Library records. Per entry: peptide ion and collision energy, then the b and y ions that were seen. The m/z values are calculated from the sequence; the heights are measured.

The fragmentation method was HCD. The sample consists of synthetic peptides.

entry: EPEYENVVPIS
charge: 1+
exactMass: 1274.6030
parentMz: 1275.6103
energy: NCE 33
peak_mz: [519.21, 227.10, 861.36, 762.29, 316.19, 648.25, 356.15, 415.26, 960.43, 219.13]
rel_int: [999, 781, 527, 509, 418, 254, 182, 145, 73, 54]
label: ["b4", "b2", "b7", "b6", "y3", "b5", "b3", "y4", "b8", "y2"]

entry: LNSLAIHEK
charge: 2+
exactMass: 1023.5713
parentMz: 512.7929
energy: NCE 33
peak_mz: [797.45, 413.21, 597.34, 228.13, 911.49, 710.42, 526.30, 315.17, 276.16, 147.11, 456.25, 399.23, 499.29, 299.17, 355.71, 878.47, 749.43]
rel_int: [999, 909, 879, 519, 470, 390, 350, 270, 150, 120, 80, 70, 40, 30, 20, 20, 10]
label: ["y7", "y3", "y5", "b2", "y8", "y6", "y4", "b3", "y2", "y1", "y8(2+)", "y7(2+)", "b5", "y5(2+)", "y6(2+)", "b8", "b7"]

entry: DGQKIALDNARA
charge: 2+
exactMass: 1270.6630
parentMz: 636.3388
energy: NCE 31
peak_mz: [730.38, 843.47, 578.83, 542.29, 659.35, 486.29, 431.24, 301.11, 971.56, 546.26, 429.21, 173.06, 591.81, 841.44, 726.41, 317.19, 550.31, 246.16]
rel_int: [999, 639, 330, 300, 270, 250, 210, 200, 160, 150, 130, 60, 40, 40, 30, 20, 20, 10]
label: ["y7", "y8", "y11(2+)", "b5", "y6", "y9(2+)", "y4", "b3", "y9", "y5", "b4", "b2", "b11(2+)", "b8", "b7", "y3", "y10(2+)", "y2"]

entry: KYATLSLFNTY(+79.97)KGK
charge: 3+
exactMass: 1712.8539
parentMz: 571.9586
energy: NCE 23
peak_mz: [793.39, 711.86, 777.45, 790.35, 676.31, 469.21, 395.68, 575.26, 664.37, 937.42, 784.38, 569.27, 924.52, 292.17, 625.81, 570.31, 577.33, 338.66, 525.75, 147.11, 462.76, 204.13, 332.23, 363.20, 389.23, 464.25, 1050.50, 1137.53]
rel_int: [999, 500, 340, 290, 260, 210, 150, 140, 130, 130, 120, 90, 80, 60, 60, 50, 50, 40, 40, 30, 30, 10, 10, 10, 10, 10, 10, 10]
label: ["y13(2+)", "y12(2+)", "b7", "y6", "y5", "y7(2+)", "y6(2+)", "y4", "b6", "y7", "b13(2+)", "y9(2+)", "b8", "b2", "y10(2+)", "b10(2+)", "b5", "y5(2+)", "y8(2+)", "y1", "b8(2+)", "y2", "y3", "b3", "b7(2+)", "b4", "y8", "y9"]

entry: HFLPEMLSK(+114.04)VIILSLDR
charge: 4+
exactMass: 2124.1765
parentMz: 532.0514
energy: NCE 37
peak_mz: [490.26, 603.35, 398.22, 624.31, 175.12, 285.13, 716.43, 755.35, 868.44, 829.51, 403.23, 290.15, 955.47, 928.58]
rel_int: [999, 799, 440, 360, 350, 340, 320, 300, 250, 180, 170, 120, 120, 110]
label: ["y4", "y5", "b3", "b5", "y1", "b2", "y6", "b6", "b7", "y7", "y3", "y2", "b8", "y8"]

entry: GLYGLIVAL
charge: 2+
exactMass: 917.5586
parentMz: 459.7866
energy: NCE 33
peak_mz: [504.28, 171.11, 617.37, 748.46, 132.10, 391.20, 787.47, 716.43]
rel_int: [999, 589, 579, 420, 280, 190, 40, 30]
label: ["b5", "b2", "b6", "y7", "y1", "b4", "b8", "b7"]

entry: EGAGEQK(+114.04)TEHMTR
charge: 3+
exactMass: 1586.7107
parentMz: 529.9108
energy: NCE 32
peak_mz: [665.81, 508.75, 187.07, 544.27, 774.36, 407.21, 572.78, 673.31, 701.33, 637.30, 272.64, 276.17, 1016.49, 258.11, 729.84, 387.68, 175.12]
rel_int: [999, 799, 769, 749, 709, 450, 420, 370, 330, 320, 290, 290, 240, 220, 190, 180, 160]
label: ["y10(2+)", "y7(2+)", "b2", "y4", "y6", "y3", "y8(2+)", "y5", "y11(2+)", "y9(2+)", "y4(2+)", "y2", "y7", "b3", "y12(2+)", "y6(2+)", "y1"]